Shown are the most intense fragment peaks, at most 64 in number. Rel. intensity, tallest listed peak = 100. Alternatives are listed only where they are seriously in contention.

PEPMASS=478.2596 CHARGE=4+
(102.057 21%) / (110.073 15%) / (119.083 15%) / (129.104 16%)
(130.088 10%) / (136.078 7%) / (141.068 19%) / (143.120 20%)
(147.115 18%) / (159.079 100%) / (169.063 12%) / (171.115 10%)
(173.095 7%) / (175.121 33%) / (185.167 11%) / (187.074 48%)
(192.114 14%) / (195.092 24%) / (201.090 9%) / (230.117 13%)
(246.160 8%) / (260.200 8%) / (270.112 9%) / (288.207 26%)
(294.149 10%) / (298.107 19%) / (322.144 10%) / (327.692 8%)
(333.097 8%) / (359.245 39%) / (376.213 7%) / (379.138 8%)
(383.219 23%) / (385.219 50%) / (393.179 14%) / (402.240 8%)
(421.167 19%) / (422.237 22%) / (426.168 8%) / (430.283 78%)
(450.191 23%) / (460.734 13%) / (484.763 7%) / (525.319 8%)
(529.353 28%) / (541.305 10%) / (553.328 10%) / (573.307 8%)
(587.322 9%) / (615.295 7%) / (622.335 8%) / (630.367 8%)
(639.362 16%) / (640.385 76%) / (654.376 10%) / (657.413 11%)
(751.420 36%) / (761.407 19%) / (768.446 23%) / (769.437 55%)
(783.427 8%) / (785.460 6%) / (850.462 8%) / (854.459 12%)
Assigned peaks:
175.121: y1 +R
246.160: y2 +A
383.219: y3 +H
192.114: y3²⁺
553.328: y5 +GI
654.376: y6 +T
327.692: y6²⁺
783.427: y7 +E
854.459: y8 +A
230.117: b2 +TQ
102.057: imm E
110.073: imm H
Sequences that fit:
1. TQSKDFHIVAETGIHAR, probable
Modifications: none
Theoretical neutral mass: 1908.9806 Da
Error: +15.0 ppm
Backbone bonds with an ion: 8 of 16
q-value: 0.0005
Neutral mass: 1909.009 Da
Residues the ladder does not order: T1-Q2, S3-V9, G13-I14

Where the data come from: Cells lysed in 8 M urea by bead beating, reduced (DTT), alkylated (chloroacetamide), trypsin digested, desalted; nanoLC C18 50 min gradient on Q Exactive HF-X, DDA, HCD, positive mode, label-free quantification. Experimental condition: material: bacterial cells; medium: meat simulation medium; time: exponential growth phase. Peptides were generated by digestion with trypsin. Setup: Q Exactive HF-X, HCD.